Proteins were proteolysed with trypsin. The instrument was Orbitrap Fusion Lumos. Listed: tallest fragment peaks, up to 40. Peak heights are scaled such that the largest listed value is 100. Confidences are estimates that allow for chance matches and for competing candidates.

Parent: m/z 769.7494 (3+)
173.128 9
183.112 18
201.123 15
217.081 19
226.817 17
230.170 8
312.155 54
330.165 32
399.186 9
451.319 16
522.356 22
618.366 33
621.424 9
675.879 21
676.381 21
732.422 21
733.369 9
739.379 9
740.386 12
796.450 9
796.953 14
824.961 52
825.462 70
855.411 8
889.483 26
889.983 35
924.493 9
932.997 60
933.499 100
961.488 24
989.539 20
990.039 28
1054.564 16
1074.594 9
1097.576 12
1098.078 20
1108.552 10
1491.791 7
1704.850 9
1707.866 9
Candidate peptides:
* ISELSEGQIDTLRDEVAK(tmtpro) (confident, 99%)
Theoretical neutral mass: 2306.2290 Da
Error: -1.1 ppm
Order not fixed by the main ion series: T11-E15
Interpreted peaks: 173.128 [a_2]; 183.112 [b_2-H2O]; 201.123 [b_2]; 217.081 [int(SE)]; 312.155 [b_3-H2O]; 330.165 [b_3]; 451.319 [y_1]; 522.356 [y_2]; 618.366 [y_8²⁺]; 621.424 [y_3]; 675.879 [y_9²⁺]; 676.381 [y_9²⁺ iso1]; 732.422 [y_10²⁺]; 796.450 [y_11²⁺]; 796.953 [y_11²⁺ iso1]; 824.961 [y_12²⁺]; 825.462 [y_12²⁺ iso1]; 889.483 [y_13²⁺]; 889.983 [y_13²⁺ iso1]; 924.493 [y_14-NH3²⁺]; 932.997 [y_14²⁺]; 933.499 [y_14²⁺ iso1]; 989.539 [y_15²⁺]; 990.039 [y_15²⁺ iso1]; 1097.576 [y_17²⁺]; 1098.078 [y_17²⁺ iso1]